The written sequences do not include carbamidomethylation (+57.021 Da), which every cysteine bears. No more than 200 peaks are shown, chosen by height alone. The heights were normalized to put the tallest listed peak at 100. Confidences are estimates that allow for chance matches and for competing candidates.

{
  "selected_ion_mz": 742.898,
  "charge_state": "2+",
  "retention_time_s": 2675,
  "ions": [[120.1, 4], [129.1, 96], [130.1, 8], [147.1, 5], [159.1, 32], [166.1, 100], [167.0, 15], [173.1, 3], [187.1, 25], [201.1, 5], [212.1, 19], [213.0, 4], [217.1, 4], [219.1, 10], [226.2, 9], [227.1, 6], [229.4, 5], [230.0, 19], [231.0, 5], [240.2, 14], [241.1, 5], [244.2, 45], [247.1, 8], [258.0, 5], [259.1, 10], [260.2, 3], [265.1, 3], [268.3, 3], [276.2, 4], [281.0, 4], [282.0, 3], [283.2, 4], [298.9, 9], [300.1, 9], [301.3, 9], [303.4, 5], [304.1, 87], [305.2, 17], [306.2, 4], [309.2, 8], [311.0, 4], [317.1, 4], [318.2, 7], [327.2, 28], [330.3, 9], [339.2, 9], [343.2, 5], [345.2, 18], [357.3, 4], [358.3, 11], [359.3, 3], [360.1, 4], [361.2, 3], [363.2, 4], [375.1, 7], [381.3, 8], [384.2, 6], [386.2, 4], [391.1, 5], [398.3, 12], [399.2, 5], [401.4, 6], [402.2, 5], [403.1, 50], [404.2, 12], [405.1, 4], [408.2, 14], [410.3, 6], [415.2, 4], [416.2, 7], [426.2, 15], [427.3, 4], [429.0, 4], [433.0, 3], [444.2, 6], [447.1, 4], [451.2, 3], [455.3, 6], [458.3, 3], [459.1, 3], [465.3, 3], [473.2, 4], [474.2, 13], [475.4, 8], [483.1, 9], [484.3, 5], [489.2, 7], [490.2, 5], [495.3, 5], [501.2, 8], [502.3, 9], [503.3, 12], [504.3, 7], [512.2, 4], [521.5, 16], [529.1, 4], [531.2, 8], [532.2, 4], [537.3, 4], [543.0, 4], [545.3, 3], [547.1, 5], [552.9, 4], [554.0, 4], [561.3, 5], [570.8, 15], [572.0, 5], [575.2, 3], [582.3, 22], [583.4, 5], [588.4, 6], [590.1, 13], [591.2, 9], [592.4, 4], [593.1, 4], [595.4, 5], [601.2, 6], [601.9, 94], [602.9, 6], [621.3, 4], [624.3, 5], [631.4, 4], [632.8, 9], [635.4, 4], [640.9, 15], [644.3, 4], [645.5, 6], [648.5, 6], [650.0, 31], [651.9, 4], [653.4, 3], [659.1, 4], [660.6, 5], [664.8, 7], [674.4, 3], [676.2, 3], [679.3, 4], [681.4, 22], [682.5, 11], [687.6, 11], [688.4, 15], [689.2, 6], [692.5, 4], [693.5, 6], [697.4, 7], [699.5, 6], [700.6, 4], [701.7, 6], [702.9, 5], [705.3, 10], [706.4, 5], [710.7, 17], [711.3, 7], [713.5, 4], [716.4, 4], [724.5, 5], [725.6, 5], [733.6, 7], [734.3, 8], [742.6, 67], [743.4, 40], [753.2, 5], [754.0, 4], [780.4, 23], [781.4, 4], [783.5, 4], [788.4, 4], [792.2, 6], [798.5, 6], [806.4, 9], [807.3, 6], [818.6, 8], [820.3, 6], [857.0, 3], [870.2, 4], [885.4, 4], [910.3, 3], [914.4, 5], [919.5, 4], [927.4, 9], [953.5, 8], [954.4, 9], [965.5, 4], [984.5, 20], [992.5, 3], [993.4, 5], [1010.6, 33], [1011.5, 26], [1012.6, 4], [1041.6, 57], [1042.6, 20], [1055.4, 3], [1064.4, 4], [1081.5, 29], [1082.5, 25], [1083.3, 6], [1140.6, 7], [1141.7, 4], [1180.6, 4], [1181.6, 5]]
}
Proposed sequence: SVGTVGGFVVSNHPK, confident
Modified residues: none
Molecular formula: C66H105N19O20
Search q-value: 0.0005
Order taken from the database: S1-V2, G3-T4, H13-P14
Fragment assignments: y1 147.1; y3 381.3; y4 495.3; y5 582.3; y6 681.4; y7 780.4; y8 927.4; y9 984.5; y10 1041.6; y10 2+ 521.5; y11 1140.6; y11 2+ 570.8; y13 2+ 650.0; b2 187.1; b4 345.2; b5 444.2; b6 501.2; b8 705.3; y1-H2O 129.1; y3-H2O 363.2; b4-H2O 327.2; b5-H2O 426.2; b10-H2O 885.4; a2 159.1; y2-H2O or b3-H2O 226.2; y2 or b3 244.2; imm. F 120.1; b5-H2O isotope 427.3; y5 isotope 583.4; y6 isotope 682.5; b8 isotope 706.4; y7 isotope 781.4; y10 isotope 1042.6; y11 isotope 1141.7

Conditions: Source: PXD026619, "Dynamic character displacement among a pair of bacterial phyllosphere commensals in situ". Species in the dataset: Rhizobium sp. Leaf68 and Sphingomonas sp. Leaf257. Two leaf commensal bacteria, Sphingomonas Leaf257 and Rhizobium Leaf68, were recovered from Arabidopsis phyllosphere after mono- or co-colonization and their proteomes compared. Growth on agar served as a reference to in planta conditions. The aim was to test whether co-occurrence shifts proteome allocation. Enzyme used for proteolysis: trypsin. MS/MS on Orbitrap Fusion, fragmentation by HCD. The fragment scans are low resolution (about ±0.5 m/z).